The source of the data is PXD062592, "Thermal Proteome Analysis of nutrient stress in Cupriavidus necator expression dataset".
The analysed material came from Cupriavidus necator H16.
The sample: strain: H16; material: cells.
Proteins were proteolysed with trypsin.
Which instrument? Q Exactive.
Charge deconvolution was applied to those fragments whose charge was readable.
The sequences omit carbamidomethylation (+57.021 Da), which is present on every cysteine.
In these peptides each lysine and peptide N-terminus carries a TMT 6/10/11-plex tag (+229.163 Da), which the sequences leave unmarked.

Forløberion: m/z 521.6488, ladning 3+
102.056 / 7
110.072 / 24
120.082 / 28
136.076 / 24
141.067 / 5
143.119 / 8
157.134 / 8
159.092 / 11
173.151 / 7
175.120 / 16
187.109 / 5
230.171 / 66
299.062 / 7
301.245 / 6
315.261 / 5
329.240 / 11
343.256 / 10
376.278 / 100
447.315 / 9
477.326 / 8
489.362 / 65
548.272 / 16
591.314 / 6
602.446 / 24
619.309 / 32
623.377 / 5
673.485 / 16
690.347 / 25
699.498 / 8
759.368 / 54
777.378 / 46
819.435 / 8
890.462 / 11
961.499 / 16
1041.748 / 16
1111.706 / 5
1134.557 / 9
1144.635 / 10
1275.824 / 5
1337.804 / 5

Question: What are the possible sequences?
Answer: {"TCGAASLALLK": 0.99}

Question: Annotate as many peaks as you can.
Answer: tag ion at 230.171; y1 at 376.278; y2 at 489.362; b3 at 548.272; a4 at 591.314; y3 at 602.446; b4 at 619.309; y4 at 673.485; b5 at 690.347; b6-H2O at 759.368; b6 at 777.378; b7 at 890.462; b8 at 961.499

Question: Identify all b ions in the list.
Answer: b3, b4, b5, b6, b7 and b8.

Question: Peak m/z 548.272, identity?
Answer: The peak at m/z 548.272 comes from b3, that is, the first 3 residues (TCG), charge 1+.

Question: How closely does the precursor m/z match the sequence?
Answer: The expected m/z is 521.6495, making the error -1.4 ppm.